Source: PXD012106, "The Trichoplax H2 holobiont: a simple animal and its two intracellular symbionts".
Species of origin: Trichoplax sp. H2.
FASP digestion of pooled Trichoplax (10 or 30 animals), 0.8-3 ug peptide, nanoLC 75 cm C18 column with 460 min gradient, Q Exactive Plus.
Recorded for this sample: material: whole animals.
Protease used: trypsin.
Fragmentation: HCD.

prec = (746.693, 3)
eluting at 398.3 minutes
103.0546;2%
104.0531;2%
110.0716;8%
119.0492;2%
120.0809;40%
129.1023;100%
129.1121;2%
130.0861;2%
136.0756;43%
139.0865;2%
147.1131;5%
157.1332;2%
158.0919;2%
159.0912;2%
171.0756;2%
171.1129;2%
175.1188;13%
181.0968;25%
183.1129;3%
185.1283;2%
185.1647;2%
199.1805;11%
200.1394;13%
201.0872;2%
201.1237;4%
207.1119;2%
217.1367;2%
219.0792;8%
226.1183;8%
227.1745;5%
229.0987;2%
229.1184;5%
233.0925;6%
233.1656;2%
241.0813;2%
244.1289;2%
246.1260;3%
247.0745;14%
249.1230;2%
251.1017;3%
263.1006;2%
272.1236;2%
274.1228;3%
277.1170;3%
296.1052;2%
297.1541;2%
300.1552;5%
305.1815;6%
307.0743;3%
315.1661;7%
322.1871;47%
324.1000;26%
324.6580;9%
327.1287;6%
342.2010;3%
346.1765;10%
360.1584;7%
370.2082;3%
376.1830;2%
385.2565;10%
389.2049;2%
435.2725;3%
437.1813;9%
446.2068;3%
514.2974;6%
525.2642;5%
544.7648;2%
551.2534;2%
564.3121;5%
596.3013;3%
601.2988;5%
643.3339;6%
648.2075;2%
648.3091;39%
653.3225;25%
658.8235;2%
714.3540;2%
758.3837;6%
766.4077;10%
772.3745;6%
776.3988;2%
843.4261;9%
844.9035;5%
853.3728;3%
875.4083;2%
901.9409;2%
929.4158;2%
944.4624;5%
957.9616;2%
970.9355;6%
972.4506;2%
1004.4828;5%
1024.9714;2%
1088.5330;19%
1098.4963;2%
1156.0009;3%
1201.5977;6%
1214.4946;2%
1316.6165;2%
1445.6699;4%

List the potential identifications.
YC(cam)LLGSVEDIGSWGHEFIR - 99%

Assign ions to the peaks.
110.07 imm H | 120.08 imm F | 129.11 imm R | 136.08 imm Y | 158.09 y1-NH3 | 159.09 imm W | 175.12 y1 | 226.12 internal-GSV-H2O | 244.13 internal-GSV | 296.11 a2 | 324.10 b2 | 435.27 y3 | 437.18 b3 | 544.76 y9++ | 564.31 y4 | 601.30 y10++ | 658.82 y11++ | 758.38 y6 | 844.90 y15++ | 944.46 y7 | 1088.53 y9 | 1201.60 y10 | 1316.62 y11 | 1445.67 y12
Likely co-fragmented peptide: LDKTDADFVDVIHSDADTFLLGAGYGTK, 4+, precursor 746.87. Ions: 147.11 y1 | 229.12 b2 | 305.18 y3 | 525.26 y5 | 596.30 y6 | 653.32 y7 | 766.41 y8